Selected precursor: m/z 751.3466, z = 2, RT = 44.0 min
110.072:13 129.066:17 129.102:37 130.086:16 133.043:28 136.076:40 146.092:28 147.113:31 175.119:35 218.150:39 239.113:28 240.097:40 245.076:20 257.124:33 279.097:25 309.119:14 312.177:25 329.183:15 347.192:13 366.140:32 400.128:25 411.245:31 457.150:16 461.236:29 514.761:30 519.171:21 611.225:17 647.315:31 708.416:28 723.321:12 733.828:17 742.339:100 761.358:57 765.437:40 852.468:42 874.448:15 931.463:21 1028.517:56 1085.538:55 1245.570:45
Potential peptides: {"QQC[Carbamidomethyl]GPGLNWNEAK": 0.99}
PTMs: carbamidomethylation on C3
Formula: C63H96N20O21S
Calculated mass: 1500.6780 Da
Organism: Nasonia vitripennis
Identified fragments:
mz,ion
129.102,y1-H2O
130.086,y1-NH3
133.043,imm(C(cam))
147.113,y1
218.150,y2
239.113,b2-H2O
240.097,b2-NH3
257.124,b2
329.183,y3-H2O
347.192,y3
400.128,b3-NH3
457.150,b4-NH3
461.236,y4
514.761,y9^2+
611.225,b6-NH3
647.315,y5
723.321,b7-H2O
742.339,prec-H2O^2+
761.358,y6
874.448,y7
931.463,y8
1028.517,y9
1085.538,y10
1245.570,y11

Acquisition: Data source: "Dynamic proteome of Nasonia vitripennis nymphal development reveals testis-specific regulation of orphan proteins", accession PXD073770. Sample organism: Nasonia vitripennis. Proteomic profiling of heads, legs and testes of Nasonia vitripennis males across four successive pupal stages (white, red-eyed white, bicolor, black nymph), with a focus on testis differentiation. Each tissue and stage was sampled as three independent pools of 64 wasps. The proteins had been digested by trypsin. For these measurements the instrument was Q Exactive HF.